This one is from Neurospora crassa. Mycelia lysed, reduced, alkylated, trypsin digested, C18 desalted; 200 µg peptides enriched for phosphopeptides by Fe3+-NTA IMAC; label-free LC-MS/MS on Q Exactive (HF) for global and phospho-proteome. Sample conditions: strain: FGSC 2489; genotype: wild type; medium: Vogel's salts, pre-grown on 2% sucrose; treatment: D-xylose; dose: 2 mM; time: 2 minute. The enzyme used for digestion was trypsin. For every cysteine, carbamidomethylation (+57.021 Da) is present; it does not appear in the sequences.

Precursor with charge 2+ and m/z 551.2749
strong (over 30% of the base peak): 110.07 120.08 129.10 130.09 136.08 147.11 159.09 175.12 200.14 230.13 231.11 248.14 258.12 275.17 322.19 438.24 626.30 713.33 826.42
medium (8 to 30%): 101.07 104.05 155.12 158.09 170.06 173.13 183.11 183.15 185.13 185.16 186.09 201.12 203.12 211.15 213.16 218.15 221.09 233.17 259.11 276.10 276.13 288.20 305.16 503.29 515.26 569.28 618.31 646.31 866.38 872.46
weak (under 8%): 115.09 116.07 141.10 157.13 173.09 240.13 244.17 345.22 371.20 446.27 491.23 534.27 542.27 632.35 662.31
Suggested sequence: QFLSGMYGAK
How sure: high, 99%
Modifications: none
Error: +2.5 ppm
Intensity explained: 56%
Bonds covered: 8 of 9
Measured neutral mass: 1100.535 Da
Stretches of unproven order: Q1-F2
Peak identities: 147.11 y1 +K | 218.15 y2 +A | 275.17 y3 +G | 438.24 y4 +Y | 569.28 y5 +M | 626.30 y6 +G | 713.33 y7 +S | 826.42 y8 +L | 276.13 b2 +QF | 129.10 y1-H2O | 130.09 y1-NH3 | 200.14 y2-H2O | 201.12 y2-NH3 | 258.12 b2-H2O | 259.11 b2-NH3 | 371.20 b3-H2O | 515.26 b5-H2O | 646.31 b6-H2O | 866.38 b8-H2O | 101.07 a1 | 248.14 a2 | 542.27 p-H2O²⁺ | 221.09 int(YG) | 276.10 int(SGM) | 104.05 imm M | 120.08 imm F | 136.08 imm Y